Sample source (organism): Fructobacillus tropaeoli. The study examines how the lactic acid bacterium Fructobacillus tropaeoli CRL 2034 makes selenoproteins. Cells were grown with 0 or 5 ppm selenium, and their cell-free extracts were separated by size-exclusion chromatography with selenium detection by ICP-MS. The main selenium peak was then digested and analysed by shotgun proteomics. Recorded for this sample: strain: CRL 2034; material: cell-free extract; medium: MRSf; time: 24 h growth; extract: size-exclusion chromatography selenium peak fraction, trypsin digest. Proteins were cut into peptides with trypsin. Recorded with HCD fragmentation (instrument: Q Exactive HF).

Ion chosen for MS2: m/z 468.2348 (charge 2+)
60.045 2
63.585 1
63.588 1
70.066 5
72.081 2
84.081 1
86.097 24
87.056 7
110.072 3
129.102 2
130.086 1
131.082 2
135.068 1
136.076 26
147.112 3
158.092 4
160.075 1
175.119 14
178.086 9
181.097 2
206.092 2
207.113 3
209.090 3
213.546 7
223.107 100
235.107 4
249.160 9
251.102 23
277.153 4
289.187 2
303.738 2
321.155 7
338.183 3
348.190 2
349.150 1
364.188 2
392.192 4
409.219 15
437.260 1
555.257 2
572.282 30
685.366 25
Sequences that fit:
#1 SYLYAYR (almost certain)
Formula: C45H62N10O12
Monoisotopic mass: 934.4549 Da
Error: +0.2 ppm
Intensity explained: 83%
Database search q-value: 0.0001
Measured neutral mass: 934.455 Da
Order taken from the database: S1-Y2
Explained peaks:
  175.119 y1
  338.183 y2
  409.219 y3
  572.282 y4
  685.366 y5
  251.102 b2
  364.188 b3
  158.092 y1-17
  321.155 y2-17
  392.192 y3-17
  555.257 y4-17
  60.045 a1
  223.107 a2
  207.113 YA-28 internal
  235.107 YA internal
  249.160 YL-28 internal
  277.153 YL internal
  348.190 LYA internal
  86.097 imm(L/I)
  136.076 imm(Y)